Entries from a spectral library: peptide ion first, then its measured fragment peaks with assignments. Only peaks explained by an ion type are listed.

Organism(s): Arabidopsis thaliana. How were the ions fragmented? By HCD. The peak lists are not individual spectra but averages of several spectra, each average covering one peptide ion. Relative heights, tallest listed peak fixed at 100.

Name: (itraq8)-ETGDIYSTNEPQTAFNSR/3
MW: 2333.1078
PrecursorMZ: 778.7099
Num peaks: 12
136.075 82 imm Y
175.118 14 y1
434.250 34 b1
523.255 9 y4
535.304 10 b2
594.309 17 y5
695.343 19 y6
707.345 100 b4
820.434 29 b5
823.389 10 y7
920.461 19 y8
983.493 10 b6
Est. probability: 0.99